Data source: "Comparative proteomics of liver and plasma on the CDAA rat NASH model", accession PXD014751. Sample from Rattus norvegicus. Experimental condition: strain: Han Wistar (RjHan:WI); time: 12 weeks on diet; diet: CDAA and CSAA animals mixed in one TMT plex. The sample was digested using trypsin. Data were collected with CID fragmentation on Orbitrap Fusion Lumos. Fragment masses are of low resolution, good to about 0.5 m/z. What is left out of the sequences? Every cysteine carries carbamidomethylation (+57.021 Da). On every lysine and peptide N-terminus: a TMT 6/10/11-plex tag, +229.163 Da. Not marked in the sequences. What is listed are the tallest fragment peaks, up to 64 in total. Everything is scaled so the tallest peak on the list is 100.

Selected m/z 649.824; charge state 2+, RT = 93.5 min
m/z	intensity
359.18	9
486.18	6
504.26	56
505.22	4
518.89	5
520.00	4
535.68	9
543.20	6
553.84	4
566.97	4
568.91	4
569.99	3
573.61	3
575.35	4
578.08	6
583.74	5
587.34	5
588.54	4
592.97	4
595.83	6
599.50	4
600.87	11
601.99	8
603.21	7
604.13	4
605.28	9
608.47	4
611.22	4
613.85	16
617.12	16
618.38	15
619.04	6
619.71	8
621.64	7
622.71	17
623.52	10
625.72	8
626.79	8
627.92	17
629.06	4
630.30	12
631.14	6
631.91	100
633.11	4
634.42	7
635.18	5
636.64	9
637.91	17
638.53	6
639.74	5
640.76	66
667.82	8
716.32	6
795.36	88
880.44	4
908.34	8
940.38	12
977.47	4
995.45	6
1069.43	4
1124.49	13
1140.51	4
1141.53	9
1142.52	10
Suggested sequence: ETYGDISER (near certain)
PTMs: only the fixed ones | Elemental formula: C52[13C]4H88N13[15N]O21 | Calculated mass: 1297.6353 Da | Intensity explained: 38% | Backbone bonds with an ion: 5 of 8 | Source protein: Polypeptide N-acetylgalactosaminyltransferase (Galnt4, Q3KR95) | Location: 404-412 | Taxon: Rattus norvegicus | Order not fixed by the main ion series: T2-D5
Explained peaks: 504.26 [y4], 940.38 [y8], 359.18 [b1 +E], 795.36 [b5], 908.34 [b6 +I], 995.45 [b7 +S], 1124.49 [b8 +E], 486.18 [y4-H2O], 605.28 [b3-H2O], 977.47 [b7-H2O], 880.44 [a6], 640.76 [precursor-H2O++], 505.22 [y4 iso1]